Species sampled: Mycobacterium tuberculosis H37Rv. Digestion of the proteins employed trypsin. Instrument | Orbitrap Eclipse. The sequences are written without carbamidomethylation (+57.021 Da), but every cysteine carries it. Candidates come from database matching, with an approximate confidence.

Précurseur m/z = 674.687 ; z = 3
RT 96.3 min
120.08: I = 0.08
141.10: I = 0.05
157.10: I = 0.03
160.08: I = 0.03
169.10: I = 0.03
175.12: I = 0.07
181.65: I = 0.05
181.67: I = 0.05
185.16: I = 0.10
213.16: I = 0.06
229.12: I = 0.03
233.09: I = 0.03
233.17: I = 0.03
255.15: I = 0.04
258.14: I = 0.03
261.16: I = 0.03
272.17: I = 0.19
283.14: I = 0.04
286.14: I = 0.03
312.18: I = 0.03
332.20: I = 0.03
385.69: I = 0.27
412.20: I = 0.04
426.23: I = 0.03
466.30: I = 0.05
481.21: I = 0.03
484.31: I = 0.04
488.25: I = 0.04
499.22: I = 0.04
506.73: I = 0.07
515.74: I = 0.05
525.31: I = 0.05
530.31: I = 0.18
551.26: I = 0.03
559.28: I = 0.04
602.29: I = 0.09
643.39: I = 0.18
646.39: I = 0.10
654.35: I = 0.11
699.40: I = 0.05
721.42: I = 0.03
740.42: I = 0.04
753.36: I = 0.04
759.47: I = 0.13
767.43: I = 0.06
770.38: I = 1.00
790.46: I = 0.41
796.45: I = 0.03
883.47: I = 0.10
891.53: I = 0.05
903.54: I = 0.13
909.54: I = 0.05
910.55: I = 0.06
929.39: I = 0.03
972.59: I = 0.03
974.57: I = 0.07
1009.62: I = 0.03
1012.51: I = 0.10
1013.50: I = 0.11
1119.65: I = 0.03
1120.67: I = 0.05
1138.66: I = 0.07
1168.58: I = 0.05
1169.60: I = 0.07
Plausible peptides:
1. MTGALNNSGTTAIFINQLR - probable, 90%
PTMs: none | Formula: C86H144N26O28S | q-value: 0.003 | Protein match: Protein RecA (recA, P9WHJ3) | Location: 179-197 | Precursor neutral mass: 2021.039 Da | Order not shown by the fragments: M1-T2, G3-T11, N16-L18
Assignments: 120.08: imm F | 175.12: y1 | 233.09: b2 | 332.20: internal AIF | 530.31: y4 | 643.39: y5 | 790.46: y6 | 903.54: y7 | 974.57: y8
Further peaks fit a co-eluting peptide: LVGTLPASLGVEIPANSEPR (3+), giving 213.16: b2 | 272.17: y2 | 484.31: b5 | 488.25: y4 | 602.29: y5 | 770.38: y7 | 909.54: b10 | 1012.51: y9